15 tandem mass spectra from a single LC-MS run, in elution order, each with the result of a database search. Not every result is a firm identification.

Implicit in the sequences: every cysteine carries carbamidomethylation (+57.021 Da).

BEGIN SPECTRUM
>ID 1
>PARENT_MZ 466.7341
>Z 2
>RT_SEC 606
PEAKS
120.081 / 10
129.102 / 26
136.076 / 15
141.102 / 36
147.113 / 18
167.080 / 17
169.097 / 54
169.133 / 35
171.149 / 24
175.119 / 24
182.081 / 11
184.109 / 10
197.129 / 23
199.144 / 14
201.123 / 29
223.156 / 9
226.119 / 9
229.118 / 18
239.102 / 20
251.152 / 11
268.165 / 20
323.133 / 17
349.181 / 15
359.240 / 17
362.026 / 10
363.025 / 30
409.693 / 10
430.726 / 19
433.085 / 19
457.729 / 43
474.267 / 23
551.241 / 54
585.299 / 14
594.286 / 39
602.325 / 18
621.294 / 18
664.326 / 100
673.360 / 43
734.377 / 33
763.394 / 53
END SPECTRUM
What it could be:
1. QMAQDAIR (99%)
Monoisotopic mass: 931.4546 Da | Order taken from the database: Q1-M2, A6-I7
Fragment annotation: 175.119 = y1, 359.240 = y3, 474.267 = y4, 602.325 = y5, 673.360 = y6, 585.299 = y5-NH3, 457.729 = p-H2O²⁺

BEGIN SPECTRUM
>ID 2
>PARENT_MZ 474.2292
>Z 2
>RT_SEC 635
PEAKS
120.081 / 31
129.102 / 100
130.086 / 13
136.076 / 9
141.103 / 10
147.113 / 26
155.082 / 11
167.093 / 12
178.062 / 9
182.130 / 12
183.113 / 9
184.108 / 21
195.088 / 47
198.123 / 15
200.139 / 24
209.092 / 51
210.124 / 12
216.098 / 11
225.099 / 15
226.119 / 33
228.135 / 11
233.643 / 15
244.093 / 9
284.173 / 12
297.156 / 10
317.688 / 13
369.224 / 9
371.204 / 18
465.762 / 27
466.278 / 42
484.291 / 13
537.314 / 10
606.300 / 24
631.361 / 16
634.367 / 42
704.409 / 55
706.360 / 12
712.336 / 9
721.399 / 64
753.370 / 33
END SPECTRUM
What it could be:
1. GHFGPYGGR (90%)
Monoisotopic mass: 946.4409 Da | Order taken from the database: G1-H2, G4-R9
Fragment annotation: 606.300 = y6, 753.370 = y7, 195.088 = b2, 167.093 = a2, 120.081 = immonium F, 136.076 = immonium Y

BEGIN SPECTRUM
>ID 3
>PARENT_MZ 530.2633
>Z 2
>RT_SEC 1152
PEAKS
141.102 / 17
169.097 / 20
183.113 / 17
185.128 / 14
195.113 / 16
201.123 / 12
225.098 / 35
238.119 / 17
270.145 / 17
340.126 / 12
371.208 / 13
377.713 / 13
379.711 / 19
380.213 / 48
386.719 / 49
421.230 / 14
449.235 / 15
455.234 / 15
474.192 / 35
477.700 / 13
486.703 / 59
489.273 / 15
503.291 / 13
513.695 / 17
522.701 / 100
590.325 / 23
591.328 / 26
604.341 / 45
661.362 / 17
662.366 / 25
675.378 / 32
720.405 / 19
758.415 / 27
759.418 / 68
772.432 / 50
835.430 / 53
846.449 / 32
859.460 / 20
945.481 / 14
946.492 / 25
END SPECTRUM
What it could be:
1. SHDFVEGIR (90%)
Monoisotopic mass: 1058.5145 Da | Order taken from the database: S1-H2, F4-R9
Fragment annotation: 720.405 = y6, 835.430 = y7, 225.098 = b2, 340.126 = b3

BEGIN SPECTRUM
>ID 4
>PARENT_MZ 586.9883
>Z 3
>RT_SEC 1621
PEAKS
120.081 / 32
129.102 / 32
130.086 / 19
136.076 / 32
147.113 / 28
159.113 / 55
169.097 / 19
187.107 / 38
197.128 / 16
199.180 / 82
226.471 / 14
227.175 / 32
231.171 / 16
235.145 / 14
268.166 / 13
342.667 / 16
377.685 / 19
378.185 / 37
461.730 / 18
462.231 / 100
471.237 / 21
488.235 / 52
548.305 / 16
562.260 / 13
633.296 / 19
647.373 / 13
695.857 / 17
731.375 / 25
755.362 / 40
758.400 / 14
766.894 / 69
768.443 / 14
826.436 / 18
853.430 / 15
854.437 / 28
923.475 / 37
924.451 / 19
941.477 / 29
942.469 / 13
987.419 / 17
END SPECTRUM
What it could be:
1. LLAADGVDHVSAGVHAVK (90%)
Monoisotopic mass: 1757.9424 Da | Order taken from the database: D5-V10, S11-H15, A16-V17
Fragment annotation: 147.113 = y1, 159.113 = y3²⁺, 768.443 = y8, 695.857 = y14²⁺, 731.375 = y15²⁺, 766.894 = y16²⁺, 227.175 = b2, 129.102 = y1-H2O, 130.086 = y1-NH3, 199.180 = a2

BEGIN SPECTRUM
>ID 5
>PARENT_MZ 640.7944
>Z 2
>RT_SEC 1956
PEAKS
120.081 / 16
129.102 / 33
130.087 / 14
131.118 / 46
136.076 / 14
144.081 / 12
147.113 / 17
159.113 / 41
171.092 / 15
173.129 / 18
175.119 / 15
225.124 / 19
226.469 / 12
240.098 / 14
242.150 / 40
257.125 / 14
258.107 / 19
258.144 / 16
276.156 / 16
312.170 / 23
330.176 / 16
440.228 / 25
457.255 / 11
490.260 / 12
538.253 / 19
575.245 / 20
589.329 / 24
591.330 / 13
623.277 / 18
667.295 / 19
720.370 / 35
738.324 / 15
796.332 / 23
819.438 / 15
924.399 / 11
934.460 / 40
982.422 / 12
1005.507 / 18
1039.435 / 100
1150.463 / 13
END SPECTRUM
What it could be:
1. LQGWEEFDEK (99%)
Monoisotopic mass: 1279.5721 Da | Order taken from the database: L1-Q2, F7-D8
Fragment annotation: 147.113 = y1, 276.156 = y2, 538.253 = y4, 667.295 = y5, 796.332 = y6, 982.422 = y7, 1039.435 = y8, 242.150 = b2, 129.102 = y1-H2O, 130.087 = y1-NH3, 258.144 = y2-H2O, 1150.463 = y9-NH3, 575.245 = y9-H2O²⁺, 225.124 = b2-NH3, 120.081 = immonium F

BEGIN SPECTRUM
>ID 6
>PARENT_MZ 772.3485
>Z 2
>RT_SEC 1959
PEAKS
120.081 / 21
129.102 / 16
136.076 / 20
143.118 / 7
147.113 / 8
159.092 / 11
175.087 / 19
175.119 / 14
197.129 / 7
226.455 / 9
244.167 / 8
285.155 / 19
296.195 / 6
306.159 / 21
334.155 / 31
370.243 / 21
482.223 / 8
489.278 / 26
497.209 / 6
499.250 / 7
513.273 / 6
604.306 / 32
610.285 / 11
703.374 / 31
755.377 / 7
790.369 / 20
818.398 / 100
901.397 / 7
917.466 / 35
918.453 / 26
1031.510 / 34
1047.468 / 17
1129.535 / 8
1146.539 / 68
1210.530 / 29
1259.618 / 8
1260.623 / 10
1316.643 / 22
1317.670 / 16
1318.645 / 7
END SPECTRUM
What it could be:
1. FWYEQGSLDNER (90%)
Monoisotopic mass: 1542.6739 Da | Order taken from the database: F1-W2, E4-Q5, G6-E11
Fragment annotation: 175.119 = y1, 790.369 = y7, 1047.468 = y9, 1210.530 = y10, 334.155 = b2, 901.397 = y8-NH3, 306.159 = a2, 120.081 = immonium F, 136.076 = immonium Y, 159.092 = immonium W

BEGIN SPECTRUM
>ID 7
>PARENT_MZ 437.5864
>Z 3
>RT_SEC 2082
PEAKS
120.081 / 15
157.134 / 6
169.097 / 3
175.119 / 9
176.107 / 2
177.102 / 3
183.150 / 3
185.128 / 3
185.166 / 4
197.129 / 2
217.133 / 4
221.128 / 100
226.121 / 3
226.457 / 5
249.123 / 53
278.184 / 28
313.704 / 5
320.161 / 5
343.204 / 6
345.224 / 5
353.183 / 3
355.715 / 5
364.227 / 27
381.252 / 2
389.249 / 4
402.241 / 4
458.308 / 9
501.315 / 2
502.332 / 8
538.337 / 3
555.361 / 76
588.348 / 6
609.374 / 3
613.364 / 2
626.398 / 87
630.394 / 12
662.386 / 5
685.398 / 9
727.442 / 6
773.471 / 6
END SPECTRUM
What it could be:
1. ALELQAPSVVQR (90%)
Monoisotopic mass: 1309.7354 Da | Order taken from the database: A1-L2, E3-A6, V10-Q11
Fragment annotation: 175.119 = y1, 402.241 = y3, 501.315 = y4, 588.348 = y5, 685.398 = y6, 343.204 = y6²⁺, 185.128 = b2, 157.134 = a2
Further peaks fit a co-eluting peptide: TFAPLGLR [z=2] - 249.123 = b2, 320.161 = b3, 345.224 = y3, 458.308 = y4, 555.361 = y5, 626.398 = y6, 773.471 = y7

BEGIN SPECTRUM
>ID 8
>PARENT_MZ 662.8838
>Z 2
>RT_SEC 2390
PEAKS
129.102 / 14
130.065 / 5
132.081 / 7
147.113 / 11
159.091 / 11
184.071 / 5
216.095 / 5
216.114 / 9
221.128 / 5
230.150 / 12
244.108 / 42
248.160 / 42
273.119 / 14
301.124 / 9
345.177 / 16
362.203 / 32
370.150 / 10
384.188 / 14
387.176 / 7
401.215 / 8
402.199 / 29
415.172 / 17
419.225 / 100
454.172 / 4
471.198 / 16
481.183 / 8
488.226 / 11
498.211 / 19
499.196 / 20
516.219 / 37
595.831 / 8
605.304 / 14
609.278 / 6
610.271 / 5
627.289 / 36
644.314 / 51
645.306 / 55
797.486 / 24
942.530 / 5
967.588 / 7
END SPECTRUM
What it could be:
1. ASQAGIPVDIVVR (60%)
Fragment annotation: 797.486 = y7, 967.588 = y9

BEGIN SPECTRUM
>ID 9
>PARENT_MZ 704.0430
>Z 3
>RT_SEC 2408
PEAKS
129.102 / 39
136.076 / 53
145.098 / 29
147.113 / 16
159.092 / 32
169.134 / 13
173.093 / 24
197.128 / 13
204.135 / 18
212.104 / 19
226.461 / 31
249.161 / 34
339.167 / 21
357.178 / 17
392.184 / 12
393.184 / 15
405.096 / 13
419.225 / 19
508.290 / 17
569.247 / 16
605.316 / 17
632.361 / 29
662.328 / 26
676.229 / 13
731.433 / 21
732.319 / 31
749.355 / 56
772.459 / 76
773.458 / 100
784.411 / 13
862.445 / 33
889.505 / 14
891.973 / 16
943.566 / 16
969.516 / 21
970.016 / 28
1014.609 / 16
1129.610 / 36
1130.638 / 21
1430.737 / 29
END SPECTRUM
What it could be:
1. ATGVTLHPVSEESAVTDVLGK (90%)
Monoisotopic mass: 2109.0954 Da | Order taken from the database: A1-T2, G3-L6, P8-E12, S13-A14, T16-L19
Fragment annotation: 147.113 = y1, 204.135 = y2, 632.361 = y6, 731.433 = y7, 889.505 = y9, 1430.737 = y14, 784.411 = y15²⁺, 969.516 = y19²⁺, 173.093 = b2, 129.102 = y1-H2O, 212.104 = b3-H2O, 145.098 = a2, 970.016 = y19²⁺+i

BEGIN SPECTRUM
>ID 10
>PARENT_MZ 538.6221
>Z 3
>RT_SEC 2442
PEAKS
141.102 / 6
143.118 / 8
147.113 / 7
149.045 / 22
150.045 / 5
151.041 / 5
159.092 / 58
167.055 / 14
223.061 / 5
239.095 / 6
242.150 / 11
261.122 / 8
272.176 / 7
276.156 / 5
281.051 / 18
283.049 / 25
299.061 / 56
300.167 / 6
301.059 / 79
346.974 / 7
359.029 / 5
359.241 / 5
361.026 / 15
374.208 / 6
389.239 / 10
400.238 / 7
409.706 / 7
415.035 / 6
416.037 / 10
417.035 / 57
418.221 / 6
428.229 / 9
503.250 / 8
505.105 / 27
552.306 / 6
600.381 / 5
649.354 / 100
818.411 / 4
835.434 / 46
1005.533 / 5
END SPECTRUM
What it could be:
1. AVEAIDSGAAEQLLAR (60%)
Fragment annotation: 359.241 = y3, 600.381 = y5, 143.118 = a2
Further peaks fit a co-eluting peptide: AGLWPYLEK [z=2] - 147.113 = y1, 242.150 = b3, 276.156 = y2, 389.239 = y3, 428.229 = b4, 552.306 = y4, 649.354 = y5, 835.434 = y6

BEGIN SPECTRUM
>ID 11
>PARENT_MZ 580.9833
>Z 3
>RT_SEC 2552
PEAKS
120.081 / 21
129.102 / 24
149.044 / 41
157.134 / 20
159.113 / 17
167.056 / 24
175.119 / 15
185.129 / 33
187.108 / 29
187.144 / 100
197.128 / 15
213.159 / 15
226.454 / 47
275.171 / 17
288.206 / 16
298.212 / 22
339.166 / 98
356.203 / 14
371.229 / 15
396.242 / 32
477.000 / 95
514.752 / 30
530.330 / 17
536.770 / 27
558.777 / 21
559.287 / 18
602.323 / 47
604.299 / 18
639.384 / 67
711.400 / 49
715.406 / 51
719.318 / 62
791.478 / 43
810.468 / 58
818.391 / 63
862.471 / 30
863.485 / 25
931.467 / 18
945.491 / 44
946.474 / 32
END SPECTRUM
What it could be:
1. TGKPLVDVIVDEAEQK (90%)
Monoisotopic mass: 1739.9305 Da | Order taken from the database: T1-D7, E12-E14, Q15-K16
Fragment annotation: 275.171 = y2, 604.299 = y5, 719.318 = y6, 818.391 = y7, 931.467 = y8, 711.400 = b7, 356.203 = b7²⁺, 810.468 = b8, 129.102 = y1-H2O
Further peaks fit a co-eluting peptide: LALFLSTPAAR [z=2] - 175.119 = y1, 185.129 = b2, 298.212 = b3, 602.323 = y6, 715.406 = y7, 862.471 = y8

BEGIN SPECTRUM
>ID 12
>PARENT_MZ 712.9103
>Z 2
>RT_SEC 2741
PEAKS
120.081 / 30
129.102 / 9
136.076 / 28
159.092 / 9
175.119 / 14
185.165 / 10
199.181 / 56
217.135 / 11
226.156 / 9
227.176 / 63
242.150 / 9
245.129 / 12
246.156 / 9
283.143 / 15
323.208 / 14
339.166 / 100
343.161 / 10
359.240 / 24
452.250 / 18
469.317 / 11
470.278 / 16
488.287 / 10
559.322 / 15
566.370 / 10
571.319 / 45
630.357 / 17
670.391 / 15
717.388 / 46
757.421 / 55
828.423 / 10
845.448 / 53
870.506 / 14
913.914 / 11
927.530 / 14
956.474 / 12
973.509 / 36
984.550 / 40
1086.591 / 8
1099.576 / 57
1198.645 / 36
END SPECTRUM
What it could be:
1. ILVDGGLSVPDALR (99%)
Monoisotopic mass: 1423.8035 Da | Order taken from the database: P10-D11, A12-L13
Fragment annotation: 175.119 = y1, 359.240 = y3, 571.319 = y5, 670.391 = y6, 757.421 = y7, 870.506 = y8, 927.530 = y9, 984.550 = y10, 1099.576 = y11, 1198.645 = y12, 227.176 = b2, 199.181 = a2, 343.161 = int(DGGL)

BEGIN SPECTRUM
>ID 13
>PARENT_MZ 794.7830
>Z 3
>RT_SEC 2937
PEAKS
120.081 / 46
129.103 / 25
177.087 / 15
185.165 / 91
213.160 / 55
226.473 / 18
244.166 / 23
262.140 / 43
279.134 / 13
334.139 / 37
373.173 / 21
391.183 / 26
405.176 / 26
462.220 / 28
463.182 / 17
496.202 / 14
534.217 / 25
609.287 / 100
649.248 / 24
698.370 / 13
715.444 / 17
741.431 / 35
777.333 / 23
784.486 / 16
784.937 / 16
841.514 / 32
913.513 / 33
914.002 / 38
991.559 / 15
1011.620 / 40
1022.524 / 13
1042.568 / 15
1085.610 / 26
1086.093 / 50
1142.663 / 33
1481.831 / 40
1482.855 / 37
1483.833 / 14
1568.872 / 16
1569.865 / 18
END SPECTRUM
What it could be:
1. IVSTGVSGLSPEIMGLGPIEAVKK (90%)
Monoisotopic mass: 2381.3240 Da | Order taken from the database: I1-V2, S3-T4, G5-V6, S7-L9, P11-I13, G15-L16, P18-K24
Fragment annotation: 784.486 = y7, 841.514 = y8, 1011.620 = y10, 1142.663 = y11, 1481.831 = y14, 741.431 = y14²⁺, 1568.872 = y15, 784.937 = y15²⁺, 913.513 = y18²⁺, 991.559 = y20²⁺, 1085.610 = y22²⁺, 213.160 = b2, 129.103 = y1-H2O, 185.165 = a2, 1569.865 = y15+i

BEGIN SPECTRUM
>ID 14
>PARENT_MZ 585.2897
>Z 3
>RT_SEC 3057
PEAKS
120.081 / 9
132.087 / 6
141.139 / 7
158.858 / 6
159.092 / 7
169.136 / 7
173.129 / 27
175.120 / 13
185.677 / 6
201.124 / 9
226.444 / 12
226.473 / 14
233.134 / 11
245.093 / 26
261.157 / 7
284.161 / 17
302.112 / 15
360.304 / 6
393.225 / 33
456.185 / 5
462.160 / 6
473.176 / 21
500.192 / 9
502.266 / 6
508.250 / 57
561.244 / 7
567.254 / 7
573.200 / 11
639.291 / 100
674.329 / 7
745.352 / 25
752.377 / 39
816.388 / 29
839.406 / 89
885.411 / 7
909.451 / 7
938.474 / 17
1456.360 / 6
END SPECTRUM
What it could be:
1. LLQM[+15.9949]GDAAVSLMDAFR (99%)
Monoisotopic mass: 1752.8539 Da | Order taken from the database: L1-M4, G5-A7, A14-F15
Fragment annotation: 175.120 = y1, 393.225 = y3, 508.250 = y4, 639.291 = y5, 752.377 = y6, 839.406 = y7, 938.474 = y8, 502.266 = b4, 745.352 = b7, 816.388 = b8, 173.129 = int(SL-CO), 201.124 = int(SL), 120.081 = immonium F

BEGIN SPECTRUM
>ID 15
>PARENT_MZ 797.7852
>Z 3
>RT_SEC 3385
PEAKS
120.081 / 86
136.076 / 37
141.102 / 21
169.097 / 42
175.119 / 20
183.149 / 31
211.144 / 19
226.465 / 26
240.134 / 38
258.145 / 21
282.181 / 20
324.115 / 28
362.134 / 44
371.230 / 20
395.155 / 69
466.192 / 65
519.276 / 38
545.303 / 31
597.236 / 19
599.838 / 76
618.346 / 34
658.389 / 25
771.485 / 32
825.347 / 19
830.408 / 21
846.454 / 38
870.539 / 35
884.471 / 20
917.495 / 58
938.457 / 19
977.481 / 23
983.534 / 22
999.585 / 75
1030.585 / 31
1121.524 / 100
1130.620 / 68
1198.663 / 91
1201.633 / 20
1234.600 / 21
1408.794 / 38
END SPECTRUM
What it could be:
1. GSLLLEDVGVPLPALADLVSGVEK (90%)
Monoisotopic mass: 2390.3308 Da | Order taken from the database: G1-L3, L5-G9, P11-L12, P13-A14, D17-L18, S20-K24
Fragment annotation: 519.276 = y5, 618.346 = y6, 846.454 = y8, 917.495 = y9, 1030.585 = y10, 1198.663 = y12, 599.838 = y12²⁺, 1408.794 = y14, 258.145 = b3, 371.230 = b4, 884.471 = b9, 983.534 = b10, 240.134 = b3-H2O, 282.181 = int(LPA)

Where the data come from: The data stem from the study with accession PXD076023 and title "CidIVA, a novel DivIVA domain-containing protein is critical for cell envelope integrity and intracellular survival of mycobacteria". Experimental condition: organism: Mycobacterium smegmatis; material: cell lysate immunoprecipitate; treatment: anti-FLAG pull-down; time: 12 h growth. Cleaved with trypsin. Spectra from orbitrap, fragmentation method HCD.